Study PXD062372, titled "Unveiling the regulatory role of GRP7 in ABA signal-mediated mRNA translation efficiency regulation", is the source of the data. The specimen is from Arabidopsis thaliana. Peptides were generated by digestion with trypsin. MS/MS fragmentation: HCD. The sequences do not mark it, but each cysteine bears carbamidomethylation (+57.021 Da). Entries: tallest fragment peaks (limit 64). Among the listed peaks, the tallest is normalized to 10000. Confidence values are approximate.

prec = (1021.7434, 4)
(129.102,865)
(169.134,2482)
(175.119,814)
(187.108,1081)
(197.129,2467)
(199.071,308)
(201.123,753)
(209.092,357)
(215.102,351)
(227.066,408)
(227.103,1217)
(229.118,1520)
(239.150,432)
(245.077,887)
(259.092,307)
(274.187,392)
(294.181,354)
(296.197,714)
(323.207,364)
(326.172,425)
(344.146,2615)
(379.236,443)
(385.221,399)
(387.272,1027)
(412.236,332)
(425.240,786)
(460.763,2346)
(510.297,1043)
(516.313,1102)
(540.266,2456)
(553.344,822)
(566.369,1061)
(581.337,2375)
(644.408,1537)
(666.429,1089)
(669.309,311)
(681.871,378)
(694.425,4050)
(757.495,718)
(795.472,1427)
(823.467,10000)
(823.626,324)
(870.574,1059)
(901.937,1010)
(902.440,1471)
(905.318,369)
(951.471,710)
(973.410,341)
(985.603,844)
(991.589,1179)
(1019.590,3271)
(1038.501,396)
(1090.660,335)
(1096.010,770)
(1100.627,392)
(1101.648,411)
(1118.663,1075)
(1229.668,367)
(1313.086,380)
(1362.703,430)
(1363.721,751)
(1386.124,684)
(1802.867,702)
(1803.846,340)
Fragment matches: 169.134 int. PV-CO, 175.119 y1, 187.108 int. SV, 197.129 int. PV, 201.123 int. VE-CO, 209.092 int. EP-H2O, 215.102 int. DV, 227.066 int. ED-H2O, 227.103 int. EP, 229.118 int. VE, 239.150 b2-NH3, 245.077 int. ED, 259.092 int. EE, 274.187 y2, 296.197 int. PVV, 326.172 int. EPV, 344.146 int. VED, 385.221 b3, 387.272 y3, 412.236 b7^2, 425.240 int. EPVV, 460.763 b8^2, 510.297 b9^2, 516.313 y4, 540.266 int. PVVED, 553.344 a5, 581.337 b5, 644.408 y5, 666.429 a6, 681.871 b12^2, 694.425 b6, 757.495 y6, 795.472 a7, 823.467 b7, 870.574 y7, 901.937 y15^2, 902.440 y15^2 M+1, 951.471 y16^2, 985.603 y8, 991.589 a9, 1019.590 b9, 1038.501 y18^2, 1090.660 a10, 1096.010 y19^2, 1100.627 y9, 1118.663 b10, 1229.668 y10, 1802.867 y15
Leading candidate: VREPVIEPVVEDVEDSTDSSVGEEEEEDDLIKEIVR, confident
Formula: C172H279N43O71
Monoisotopic mass: 4082.9543 Da
Precursor error: -2.4 ppm
Intensity explained: 89%
Bonds covered: 22 of 35